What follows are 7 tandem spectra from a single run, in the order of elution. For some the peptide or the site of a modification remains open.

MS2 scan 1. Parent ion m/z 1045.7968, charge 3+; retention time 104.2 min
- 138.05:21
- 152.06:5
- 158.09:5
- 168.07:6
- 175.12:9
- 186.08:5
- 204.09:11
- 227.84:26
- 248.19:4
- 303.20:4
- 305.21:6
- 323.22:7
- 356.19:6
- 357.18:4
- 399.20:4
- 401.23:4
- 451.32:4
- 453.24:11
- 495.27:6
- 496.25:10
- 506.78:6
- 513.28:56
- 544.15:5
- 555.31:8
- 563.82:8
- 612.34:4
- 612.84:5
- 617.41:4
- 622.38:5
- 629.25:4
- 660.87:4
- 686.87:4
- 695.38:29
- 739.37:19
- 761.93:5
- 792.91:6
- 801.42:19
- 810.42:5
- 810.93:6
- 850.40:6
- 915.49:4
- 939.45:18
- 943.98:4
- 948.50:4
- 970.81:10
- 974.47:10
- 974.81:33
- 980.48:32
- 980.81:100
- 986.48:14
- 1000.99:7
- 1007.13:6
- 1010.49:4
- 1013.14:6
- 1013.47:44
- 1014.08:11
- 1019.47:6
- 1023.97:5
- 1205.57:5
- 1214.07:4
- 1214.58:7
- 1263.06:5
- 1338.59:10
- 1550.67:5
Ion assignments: 175.12 [y_1 +R], 513.28 [y_5], 739.37 [y_7 +PE], 939.45 [y_9 +AE], 617.41 [b_2 +[+304.2071]-RR], 563.82 [b_7²⁺], 612.34 [b_8²⁺ +P], 660.87 [b_9²⁺ +P], 850.40 [b_12²⁺ +S[+79.9663]PD], 158.09 [y_1-NH3], 399.20 [y_4-NH3], 495.27 [y_5-H2O], 496.25 [y_5-NH3], 1338.59 [y_14-H3PO4], 1550.67 [y_16-H3PO4], 915.49 [b_5-NH3], 506.78 [b_6-NH3²⁺], 555.31 [b_7-NH3²⁺], 695.38 [b_10-H3PO4²⁺], 801.42 [b_12-H3PO4²⁺], 1263.06 [b_21-H3PO4²⁺], 1013.14 [p-H3PO4³⁺], 305.21 [cleaved tag], 612.84 [b_8²⁺ iso1]
First choice: [+304.2071]-RREEGPPPPS[+79.9663]PDGASS[+79.9663]DAEPEPPSGR
Match probability: 0.50
Next best: [+304.2071]-RREEGPPPPS[+79.9663]PDGAS[+79.9663]SDAEPEPPSGR 0.35
The peaks do not settle the modification site.

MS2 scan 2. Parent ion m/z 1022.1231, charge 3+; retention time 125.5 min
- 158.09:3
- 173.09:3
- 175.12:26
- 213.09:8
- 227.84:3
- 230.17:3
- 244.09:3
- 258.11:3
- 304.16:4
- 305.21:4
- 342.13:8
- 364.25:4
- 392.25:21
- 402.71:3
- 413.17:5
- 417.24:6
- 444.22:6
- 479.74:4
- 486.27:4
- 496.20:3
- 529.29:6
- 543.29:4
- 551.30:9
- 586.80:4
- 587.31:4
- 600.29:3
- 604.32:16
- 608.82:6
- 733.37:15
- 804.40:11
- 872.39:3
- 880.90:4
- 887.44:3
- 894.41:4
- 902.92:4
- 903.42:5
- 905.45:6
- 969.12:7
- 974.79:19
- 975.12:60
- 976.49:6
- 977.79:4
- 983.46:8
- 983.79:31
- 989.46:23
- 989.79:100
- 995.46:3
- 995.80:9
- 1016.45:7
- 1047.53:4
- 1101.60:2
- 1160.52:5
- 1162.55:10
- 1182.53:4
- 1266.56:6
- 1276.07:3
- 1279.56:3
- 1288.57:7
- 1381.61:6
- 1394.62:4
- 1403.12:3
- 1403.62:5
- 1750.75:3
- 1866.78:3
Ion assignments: 175.12 [y_1 +R], 304.16 [y_2 +E], 417.24 [y_3 +L], 600.29 [y_10²⁺], 392.25 [b_1 +[+304.2071]-S], 604.32 [b_3 +PD], 733.37 [b_4 +E], 804.40 [b_5 +A], 905.45 [b_6 +T], 976.49 [b_7 +A], 1047.53 [b_8 +A], 1162.55 [b_9 +D], 1750.75 [b_14], 158.09 [y_1-NH3], 486.27 [y_4-H3PO4], 587.31 [y_5-H3PO4], 1101.60 [y_10-H3PO4], 551.30 [y_10-H3PO4²⁺], 608.82 [y_11-H3PO4²⁺], 902.92 [y_16-H3PO4²⁺], 887.44 [b_6-H2O], 364.25 [a_1], 989.46 [p-H3PO4³⁺], 1016.45 [p-NH3³⁺], 258.11 [internal AAD], 342.13 [internal PDE], 413.17 [internal PDEA], 305.21 [cleaved tag], 903.42 [y_16-H3PO4²⁺ iso1]
First choice: [+304.2071]-SPDEATAADQESEDDLSASRTS[+79.9663]LER
Match probability: 0.90
Next best: [+304.2071]-SPDEATAADQESEDDLSASRT[+79.9663]SLER 0.05
The peaks do not settle the modification site.

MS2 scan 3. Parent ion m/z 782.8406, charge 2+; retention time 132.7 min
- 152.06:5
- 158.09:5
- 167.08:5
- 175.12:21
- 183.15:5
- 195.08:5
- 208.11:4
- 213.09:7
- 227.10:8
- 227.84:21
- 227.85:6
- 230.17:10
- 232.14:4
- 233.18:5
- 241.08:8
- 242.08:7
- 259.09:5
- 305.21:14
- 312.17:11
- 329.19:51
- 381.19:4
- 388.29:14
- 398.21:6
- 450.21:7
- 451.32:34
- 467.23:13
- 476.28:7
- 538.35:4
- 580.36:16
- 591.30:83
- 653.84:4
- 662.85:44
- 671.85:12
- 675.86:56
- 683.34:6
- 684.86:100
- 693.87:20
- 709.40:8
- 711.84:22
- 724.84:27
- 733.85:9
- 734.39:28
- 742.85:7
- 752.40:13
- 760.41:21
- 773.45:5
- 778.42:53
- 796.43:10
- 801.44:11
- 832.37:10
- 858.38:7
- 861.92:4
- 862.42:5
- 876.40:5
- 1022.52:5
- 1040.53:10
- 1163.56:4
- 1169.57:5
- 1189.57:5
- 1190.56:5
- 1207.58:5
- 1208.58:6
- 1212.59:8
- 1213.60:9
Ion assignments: 175.12 [y_1 +R], 232.14 [y_2 +G], 329.19 [y_3 +P], 476.28 [b_2 +[+304.2071]-GN], 591.30 [b_3 +D], 801.44 [b_5 +PL], 158.09 [y_1-NH3], 312.17 [y_3-NH3], 398.21 [y_4-H3PO4], 876.40 [y_8-H3PO4], 773.45 [a_5], 733.85 [p-H3PO4²⁺], 305.21 [cleaved tag]
First choice: [+304.2071]-GNDPLTS[+79.9663]S[+79.9663]PGR
Match probability: 0.75
Next best: [+304.2071]-GNDPLT[+79.9663]SS[+79.9663]PGR 0.25
The peaks do not settle the modification site.

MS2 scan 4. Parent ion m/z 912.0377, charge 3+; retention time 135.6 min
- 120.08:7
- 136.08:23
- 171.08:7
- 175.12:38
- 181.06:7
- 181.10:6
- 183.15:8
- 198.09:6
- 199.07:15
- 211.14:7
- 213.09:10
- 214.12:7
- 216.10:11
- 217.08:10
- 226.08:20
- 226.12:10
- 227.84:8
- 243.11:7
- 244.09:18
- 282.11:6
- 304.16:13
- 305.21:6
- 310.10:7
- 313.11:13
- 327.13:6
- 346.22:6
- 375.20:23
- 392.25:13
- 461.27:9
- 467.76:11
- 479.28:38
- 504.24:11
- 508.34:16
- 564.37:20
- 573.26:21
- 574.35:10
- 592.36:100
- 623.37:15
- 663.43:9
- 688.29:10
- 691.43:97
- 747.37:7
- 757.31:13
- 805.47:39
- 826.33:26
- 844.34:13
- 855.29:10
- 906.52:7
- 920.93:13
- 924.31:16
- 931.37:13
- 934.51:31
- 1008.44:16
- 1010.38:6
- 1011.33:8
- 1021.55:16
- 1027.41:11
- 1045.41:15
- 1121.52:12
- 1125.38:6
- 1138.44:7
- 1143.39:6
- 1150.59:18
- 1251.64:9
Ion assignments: 175.12 [y_1 +R], 304.16 [y_2 +E], 375.20 [y_3 +A], 504.24 [y_4 +E], 392.25 [b_1 +[+304.2071]-S], 479.28 [b_2 +S], 592.36 [b_3 +L], 691.43 [b_4 +V], 805.47 [b_5 +N], 934.51 [b_6 +E], 1021.55 [b_7 +S], 1150.59 [b_8 +E], 1251.64 [b_9 +T], 573.26 [y_5-H3PO4], 688.29 [y_6-H3PO4], 855.29 [y_7-H3PO4], 1143.39 [y_10-H3PO4], 461.27 [b_2-H2O], 574.35 [b_3-H2O], 564.37 [a_3], 663.43 [a_4], 906.52 [a_6], 198.09 [internal TN-H2O], 199.07 [internal ES-H2O], 214.12 [internal VN], 216.10 [internal TN], 217.08 [internal ES], 226.08 [internal NE-H2O], 243.11 [internal NQ], 244.09 [internal NE], 305.21 [cleaved tag]
First choice: [+304.2071]-SSLVNESETNQNSSS[+79.9663]DS[+79.9663]EAER
Match probability: 0.80
Next best: [+304.2071]-SSLVNESETNQNSS[+79.9663]SDS[+79.9663]EAER 0.10; [+304.2071]-SSLVNESETNQNS[+79.9663]SSDS[+79.9663]EAER 0.05
The peaks do not settle the modification site.

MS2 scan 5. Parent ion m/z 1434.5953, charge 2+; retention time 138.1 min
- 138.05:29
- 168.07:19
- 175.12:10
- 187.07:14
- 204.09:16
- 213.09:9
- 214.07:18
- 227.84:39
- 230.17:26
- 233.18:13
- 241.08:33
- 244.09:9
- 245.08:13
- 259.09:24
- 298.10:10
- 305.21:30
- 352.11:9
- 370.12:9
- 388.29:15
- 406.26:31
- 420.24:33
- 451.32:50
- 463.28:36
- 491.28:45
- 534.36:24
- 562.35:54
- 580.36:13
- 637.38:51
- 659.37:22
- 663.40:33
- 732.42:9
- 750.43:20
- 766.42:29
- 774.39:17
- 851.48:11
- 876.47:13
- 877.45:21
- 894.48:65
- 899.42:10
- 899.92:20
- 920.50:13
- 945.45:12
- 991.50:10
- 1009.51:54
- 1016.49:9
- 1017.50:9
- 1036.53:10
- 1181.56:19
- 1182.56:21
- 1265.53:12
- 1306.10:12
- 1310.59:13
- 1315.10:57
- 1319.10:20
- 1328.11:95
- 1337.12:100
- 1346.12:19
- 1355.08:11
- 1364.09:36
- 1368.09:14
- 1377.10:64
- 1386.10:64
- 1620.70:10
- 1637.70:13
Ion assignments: 451.32 [y_1 +K[+304.2071]], 580.36 [y_2 +E], 637.38 [y_3 +G], 766.42 [y_4 +E], 894.48 [y_5 +Q], 1009.51 [y_6 +D], 1181.56 [y_8 +GD], 1310.59 [y_9 +E], 406.26 [b_1 +[+304.2071]-T], 463.28 [b_2 +G], 562.35 [b_3 +V], 663.40 [b_4 +T], 750.43 [b_5 +S], 851.48 [b_6 +T], 876.47 [y_5-H2O], 877.45 [y_5-NH3], 991.50 [y_6-H2O], 1637.70 [y_12-H3PO4], 732.42 [b_5-H2O], 920.50 [b_7-H3PO4], 534.36 [a_3], 305.21 [cleaved tag], 1182.56 [y_8 iso1]
First choice: [+304.2071]-TGVTSTS[+79.9663]DS[+79.9663]EEEGDDQEGEK[+304.2071]
Match probability: 0.95

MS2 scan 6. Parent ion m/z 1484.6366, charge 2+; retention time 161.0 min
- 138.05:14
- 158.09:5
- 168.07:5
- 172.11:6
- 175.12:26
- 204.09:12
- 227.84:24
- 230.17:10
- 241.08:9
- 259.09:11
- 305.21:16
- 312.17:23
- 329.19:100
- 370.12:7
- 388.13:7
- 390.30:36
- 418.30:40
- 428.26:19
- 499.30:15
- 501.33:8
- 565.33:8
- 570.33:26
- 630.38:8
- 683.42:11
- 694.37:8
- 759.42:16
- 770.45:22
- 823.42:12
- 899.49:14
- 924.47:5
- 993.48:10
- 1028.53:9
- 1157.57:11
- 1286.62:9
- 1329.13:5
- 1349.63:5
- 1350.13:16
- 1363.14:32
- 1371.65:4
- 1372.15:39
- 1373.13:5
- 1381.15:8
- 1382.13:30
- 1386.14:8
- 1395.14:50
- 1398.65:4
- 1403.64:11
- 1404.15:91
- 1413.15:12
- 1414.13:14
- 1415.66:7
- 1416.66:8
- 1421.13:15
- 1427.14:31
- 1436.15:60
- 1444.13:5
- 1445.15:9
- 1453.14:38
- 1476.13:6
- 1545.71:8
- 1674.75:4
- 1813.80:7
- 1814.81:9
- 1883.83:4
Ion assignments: 175.12 [y_1 +R], 329.19 [y_3 +PG], 428.26 [y_4 +V], 499.30 [y_5 +A], 570.33 [y_6 +A], 683.42 [y_7 +I], 770.45 [y_8 +S], 899.49 [y_9 +E], 1028.53 [y_10 +E], 1157.57 [y_11 +E], 1286.62 [y_12 +E], 1415.66 [y_13 +E], 418.30 [b_1 +[+304.2071]-I], 565.33 [b_2 +M[+15.9949]], 694.37 [b_3 +E], 823.42 [b_4 +E], 924.47 [b_5 +T], 158.09 [y_1-NH3], 312.17 [y_3-NH3], 1813.80 [y_17-CH4SO], 501.33 [b_2-CH4SO], 630.38 [b_3-CH4SO], 759.42 [b_4-CH4SO], 993.48 [b_6-H3PO4], 390.30 [a_1], 370.12 [internal EEE-H2O], 388.13 [internal EEE], 305.21 [cleaved tag], 1416.66 [y_13 iso1], 1814.81 [y_17-CH4SO iso1]
First choice: [+304.2071]-IM[+15.9949]EETS[+79.9663]GM[+15.9949]EEEEEEESIAAVPGR
Match probability: 0.95

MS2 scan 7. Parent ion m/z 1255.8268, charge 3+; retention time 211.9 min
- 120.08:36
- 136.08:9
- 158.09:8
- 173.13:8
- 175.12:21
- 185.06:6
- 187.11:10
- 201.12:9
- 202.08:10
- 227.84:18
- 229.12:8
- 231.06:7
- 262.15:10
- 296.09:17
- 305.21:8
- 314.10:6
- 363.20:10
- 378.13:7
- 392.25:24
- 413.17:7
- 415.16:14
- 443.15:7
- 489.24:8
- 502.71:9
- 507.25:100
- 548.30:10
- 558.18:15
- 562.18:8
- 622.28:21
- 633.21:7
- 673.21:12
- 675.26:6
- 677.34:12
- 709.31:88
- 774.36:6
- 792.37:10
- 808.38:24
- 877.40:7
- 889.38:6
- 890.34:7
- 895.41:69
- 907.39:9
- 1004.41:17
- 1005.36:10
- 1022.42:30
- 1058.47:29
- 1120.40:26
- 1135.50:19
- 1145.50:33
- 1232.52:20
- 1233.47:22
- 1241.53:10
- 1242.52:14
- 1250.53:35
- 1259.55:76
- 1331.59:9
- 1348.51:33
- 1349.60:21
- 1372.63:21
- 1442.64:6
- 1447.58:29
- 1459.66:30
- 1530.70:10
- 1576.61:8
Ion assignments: 175.12 [y_1 +R], 262.15 [y_2 +S], 363.20 [y_3 +T], 507.25 [y_5 +GS], 622.28 [y_6 +D], 709.31 [y_7 +S], 808.38 [y_8 +V], 895.41 [y_9 +S], 1058.47 [y_10 +Y], 1145.50 [y_11 +S], 1259.55 [y_12 +N], 1372.63 [y_13 +I], 1459.66 [y_14 +S], 1530.70 [y_15 +A], 392.25 [b_1 +[+304.2071]-S], 890.34 [b_5], 1005.36 [b_6 +D], 1120.40 [b_7 +D], 1233.47 [b_8 +L], 1348.51 [b_9 +D], 1447.58 [b_10 +V], 1576.61 [b_11 +E], 158.09 [y_1-NH3], 489.24 [y_5-H2O], 877.40 [y_9-H2O], 1241.53 [y_12-H2O], 1242.52 [y_12-NH3], 1442.64 [y_14-NH3], 548.30 [b_3-H3PO4], 677.34 [b_4-H3PO4], 792.37 [b_5-H3PO4], 907.39 [b_6-H3PO4], 1022.42 [b_7-H3PO4], 1135.50 [b_8-H3PO4], 1250.53 [b_9-H3PO4], 1349.60 [b_10-H3PO4], 173.13 [internal SI-CO], 187.11 [internal SV], 201.12 [internal SI], 202.08 [internal NS], 229.12 [internal DL], 231.06 [internal DD], 378.13 [internal DFD], 120.08 [F immonium], 136.08 [Y immonium], 305.21 [cleaved tag]
First choice: [+304.2071]-SSS[+79.9663]EDDDLDVES[+79.9663]DFDDASINSYSVSDGSTSR
Match probability: 0.60
Next best: [+304.2071]-SS[+79.9663]SEDDDLDVES[+79.9663]DFDDASINSYSVSDGSTSR 0.35
The peaks do not settle the modification site.

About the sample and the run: The sample derives from Homo sapiens. Sample conditions: method: TMTpro 18-plex, Orbitrap HCD MS2. Digestion of the proteins employed trypsin. Peptide fragmentation: HCD.